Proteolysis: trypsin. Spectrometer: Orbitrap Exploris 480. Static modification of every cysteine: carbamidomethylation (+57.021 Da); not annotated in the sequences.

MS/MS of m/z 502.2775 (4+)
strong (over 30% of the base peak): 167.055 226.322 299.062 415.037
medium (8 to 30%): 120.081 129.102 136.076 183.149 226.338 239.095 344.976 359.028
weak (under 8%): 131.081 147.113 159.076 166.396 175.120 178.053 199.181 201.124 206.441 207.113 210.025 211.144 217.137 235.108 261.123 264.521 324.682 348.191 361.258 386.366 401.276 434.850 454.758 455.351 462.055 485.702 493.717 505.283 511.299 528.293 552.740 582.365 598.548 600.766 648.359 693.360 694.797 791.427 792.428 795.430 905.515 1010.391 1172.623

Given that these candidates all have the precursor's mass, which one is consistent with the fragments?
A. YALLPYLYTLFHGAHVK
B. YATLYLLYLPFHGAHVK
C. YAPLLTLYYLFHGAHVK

YALLPYLYTLFHGAHVK, option A.

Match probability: 0.99
Identified fragments: imm F = 120.081, y1-H2O = 129.102, imm Y = 136.076, y1 = 147.113, a2 = 207.113, b2 = 235.108, y6²⁺ = 324.682, b3 = 348.191, y8²⁺ = 454.758, y9²⁺ = 505.283, y5 = 511.299, y6 = 648.359, y7 = 795.430, y10 = 1172.623